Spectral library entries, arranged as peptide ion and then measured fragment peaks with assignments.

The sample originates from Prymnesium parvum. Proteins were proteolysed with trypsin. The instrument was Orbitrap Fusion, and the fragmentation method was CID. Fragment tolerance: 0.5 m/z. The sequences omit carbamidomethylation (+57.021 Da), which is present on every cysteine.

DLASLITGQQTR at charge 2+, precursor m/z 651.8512
229.2 = 9 b2, 276.2 = 16 y2, 300.2 = 14 b3,
310.2 = 7, 315.3 = 18, 344.3 = 6,
369.1 = 10 b4-18, 387.1 = 12 b4, 403.1 = 7,
404.1 = 7, 404.5 = 6, 482.3 = 35 b5-18,
500.3 = 35 b5, 502.3 = 8 y9^2, 516.3 = 7,
532.3 = 30 y4, 537.8 = 11 y10^2, 553.7 = 7,
565.3 = 7, 567.0 = 6, 589.4 = 100 y5,
590.6 = 6, 595.3 = 21 b6-18, 595.9 = 8,
613.3 = 77 b6, 624.6 = 7, 630.6 = 7,
633.3 = 9, 633.8 = 13, 634.3 = 7,
642.2 = 13, 642.9 = 62 p-18^2, 643.3 = 15,
645.2 = 7, 680.5 = 9, 686.3 = 19,
687.4 = 11, 689.9 = 6, 690.3 = 93 y6,
696.4 = 23 b7-18, 714.4 = 54 b7, 715.2 = 6 b7 isotope,
750.3 = 6, 752.4 = 7, 753.4 = 10 b8-18,
768.4 = 5, 771.6 = 15 b8, 796.8 = 6,
797.5 = 10, 803.5 = 70 y7, 804.4 = 8 y7 isotope,
821.4 = 7, 843.5 = 8, 874.5 = 7,
899.5 = 14 b9, 916.3 = 10, 916.6 = 7 y8,
928.5 = 6, 1003.4 = 9 y9, 1027.6 = 18 b10,
1059.6 = 8, 1074.6 = 6 y10, 1128.7 = 15 b11,
1249.6 = 5
Confidence: secure, 99%

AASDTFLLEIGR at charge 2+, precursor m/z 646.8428
232.1 = 4 y2, 272.1 = 10, 304.1 = 8,
322.2 = 6, 350.2 = 5, 402.2 = 4,
417.3 = 4, 444.2 = 4, 474.3 = 21 y4,
477.1 = 11, 513.2 = 11, 525.3 = 4,
534.3 = 29, 534.9 = 7, 548.2 = 12,
549.3 = 4, 569.4 = 5 y5-18, 573.8 = 6,
575.2 = 10 b6-18, 576.2 = 84 y10^2, 577.3 = 36,
579.4 = 8, 587.3 = 5 y5, 587.7 = 4,
589.7 = 28, 590.2 = 4, 603.4 = 9,
614.7 = 4, 617.4 = 6, 618.3 = 6,
619.1 = 5, 624.3 = 5, 628.2 = 5,
628.8 = 4, 632.4 = 15, 633.2 = 4,
634.2 = 6, 635.4 = 7, 637.6 = 30 p-18^2,
638.3 = 5, 657.3 = 11, 660.2 = 5,
686.5 = 4, 700.4 = 6 y6, 715.9 = 6,
716.4 = 100, 717.4 = 52, 763.5 = 6,
780.5 = 5, 796.3 = 5, 804.5 = 7,
819.4 = 10 b8, 839.2 = 4, 841.9 = 4,
846.3 = 7, 847.5 = 5, 883.9 = 15,
884.4 = 9, 890.5 = 5, 891.5 = 7,
942.5 = 23, 943.5 = 9, 949.5 = 7,
1061.5 = 5 b10
Confidence: probable, 95%

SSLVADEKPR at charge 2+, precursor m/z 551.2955
169.2 = 6, 175.2 = 19 y1 or b2, 176.1 = 6,
248.2 = 5, 258.2 = 5, 270.1 = 24 b3-18,
271.1 = 6, 272.1 = 12 y2, 288.1 = 15 b3,
292.1 = 10, 303.2 = 6, 304.3 = 6,
310.3 = 5, 329.1 = 11, 341.2 = 5,
355.3 = 24, 356.3 = 5, 359.2 = 8 a4,
370.1 = 7, 371.3 = 7, 373.1 = 19,
377.2 = 11, 387.2 = 12 b4, 391.1 = 10,
399.2 = 19, 400.3 = 12 y3, 405.1 = 11,
407.8 = 10 y7^2, 408.3 = 5, 414.2 = 7,
435.7 = 9, 436.1 = 9, 444.3 = 30,
458.3 = 5 b5, 464.2 = 7, 464.5 = 7,
466.2 = 6, 487.2 = 8, 491.2 = 8,
514.0 = 7, 514.3 = 100, 515.3 = 30,
516.3 = 13, 529.3 = 25 y4, 533.2 = 63,
534.2 = 46, 541.1 = 7, 541.7 = 78,
542.3 = 56 p-18^2, 569.3 = 45, 570.3 = 13,
571.3 = 8, 572.3 = 14, 573.4 = 5,
587.2 = 8, 640.2 = 7, 644.4 = 20 y5,
647.3 = 7, 657.3 = 8, 703.4 = 14,
710.5 = 42, 711.4 = 11, 715.4 = 50 y6,
814.4 = 15 y7
Confidence: secure, 99%

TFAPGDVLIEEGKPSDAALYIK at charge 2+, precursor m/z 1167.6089
423.4 = 8 y3, 459.2 = 8, 482.2 = 11,
638.5 = 9, 678.2 = 12, 678.5 = 21 y6,
688.3 = 8 b7, 724.4 = 8, 783.4 = 8 b8-18,
801.4 = 11 b8, 863.9 = 10, 870.4 = 8,
873.5 = 17 y16^2, 914.5 = 10 b9, 921.8 = 8,
924.7 = 10, 946.5 = 8, 973.4 = 10,
977.6 = 100 y9, 978.4 = 12 y9 isotope, 999.0 = 10,
1002.4 = 11, 1003.6 = 9, 1008.0 = 57 y19^2,
1008.5 = 46, 1012.9 = 8, 1026.5 = 9,
1030.2 = 9, 1038.4 = 8 b20^2, 1043.6 = 16 b10,
1044.1 = 20, 1068.1 = 8, 1070.1 = 11,
1081.3 = 10, 1106.4 = 13, 1112.7 = 9,
1132.3 = 7, 1136.3 = 9, 1146.7 = 15,
1147.6 = 7, 1158.6 = 11 p-18^2, 1212.7 = 8,
1222.7 = 9, 1229.5 = 8 b12, 1230.1 = 8,
1273.6 = 8 y12-18, 1292.5 = 17, 1347.7 = 8,
1349.2 = 8, 1357.9 = 11 b13, 1420.7 = 29 y13,
1421.7 = 18 y13 isotope, 1425.7 = 7, 1465.7 = 11,
1466.8 = 13, 1533.7 = 11, 1534.1 = 12 y14,
1643.1 = 8, 1647.0 = 26 y15, 1648.0 = 11 y15 isotope,
1656.8 = 10 b16, 1746.1 = 14 y16, 1747.1 = 11 y16 isotope,
1911.9 = 8 b19
Confidence: secure, 99%

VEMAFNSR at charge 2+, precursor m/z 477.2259
159.0 = 11, 171.2 = 9, 175.1 = 7 y1,
187.1 = 7, 195.1 = 8, 199.2 = 17,
201.2 = 26 a2, 229.1 = 65 b2, 244.1 = 6 y2-18,
254.1 = 10, 261.2 = 9, 355.8 = 22,
360.1 = 14 b3, 363.1 = 11, 369.3 = 8,
370.2 = 12, 376.3 = 7 y3, 403.2 = 9 a4,
405.7 = 35, 406.2 = 28, 412.3 = 8,
412.8 = 6, 424.2 = 9, 424.6 = 9,
431.2 = 17 b4, 432.2 = 7 b4 isotope, 457.2 = 16,
458.0 = 8, 458.6 = 10, 459.1 = 20,
460.1 = 33, 465.7 = 10, 466.8 = 49,
467.3 = 15, 467.8 = 21, 468.3 = 55 p-18^2,
468.7 = 15, 470.8 = 11, 471.2 = 28,
514.8 = 7, 521.8 = 10, 522.4 = 7,
523.3 = 32 y4, 571.2 = 6, 578.3 = 7 b5,
579.3 = 57, 579.9 = 9, 594.3 = 30 y5,
612.2 = 10, 615.9 = 31, 616.4 = 8,
635.9 = 38, 636.3 = 19, 649.3 = 9,
649.7 = 9, 679.3 = 12, 692.5 = 9,
710.5 = 15, 711.4 = 8, 725.4 = 100 y6,
754.3 = 7, 765.3 = 6, 766.5 = 8,
810.4 = 7
Confidence: secure, 99%